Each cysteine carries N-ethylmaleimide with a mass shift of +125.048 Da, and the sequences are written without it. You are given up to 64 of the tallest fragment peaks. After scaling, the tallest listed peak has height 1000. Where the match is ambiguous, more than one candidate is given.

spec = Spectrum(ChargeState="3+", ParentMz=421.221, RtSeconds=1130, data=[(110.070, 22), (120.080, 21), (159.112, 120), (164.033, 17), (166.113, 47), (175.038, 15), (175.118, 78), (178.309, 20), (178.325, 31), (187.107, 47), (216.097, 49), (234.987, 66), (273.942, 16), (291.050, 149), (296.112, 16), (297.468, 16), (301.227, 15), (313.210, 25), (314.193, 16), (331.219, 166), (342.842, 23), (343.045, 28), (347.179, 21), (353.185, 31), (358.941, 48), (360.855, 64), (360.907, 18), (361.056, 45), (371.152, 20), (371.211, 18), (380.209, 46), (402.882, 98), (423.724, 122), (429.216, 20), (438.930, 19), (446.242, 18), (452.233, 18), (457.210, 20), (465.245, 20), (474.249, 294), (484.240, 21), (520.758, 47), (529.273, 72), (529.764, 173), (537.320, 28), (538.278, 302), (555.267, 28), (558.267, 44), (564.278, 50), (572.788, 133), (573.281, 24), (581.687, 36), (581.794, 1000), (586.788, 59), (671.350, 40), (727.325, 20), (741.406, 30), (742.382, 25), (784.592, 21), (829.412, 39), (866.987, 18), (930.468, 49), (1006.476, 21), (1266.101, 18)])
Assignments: 159.112 [a(2)], 166.113 [y(2)^2], 175.118 [y(1)], 187.107 [b(2)], 216.097 [internal SQ], 313.210 [y(2)-18], 314.193 [y(2)-17], 331.219 [y(2)], 380.209 [y(6)^2], 423.724 [y(7)^2], 429.216 [y(3)-17], 446.242 [y(3)], 465.245 [y(8)-18^2], 474.249 [y(8)^2], 529.273 [y(9)-18^2], 529.764 [y(9)-17^2], 538.278 [y(9)^2], 558.267 [y(4)-17], 572.788 [y(10)-18^2], 573.281 [y(10)-17^2], 581.794 [y(10)^2], 671.350 [y(5)-17], 741.406 [y(6)-18], 742.382 [y(6)-17], 829.412 [y(7)-17], 930.468 [y(8)-17]
Best match: VSQTSALEDRR (99%)
Chemical formula: C50H88N18O20
Calculated mass: 1260.6422 Da
Matched intensity: 71%
Bond coverage: 8 of 10
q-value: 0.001
Order not fixed by the main ion series: A6-E8

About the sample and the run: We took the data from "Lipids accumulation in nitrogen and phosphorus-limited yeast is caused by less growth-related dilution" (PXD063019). The study covers Yarrowia lipolytica and Rhodotorula toruloides. Enzyme: trypsin. The fragments were produced by HCD.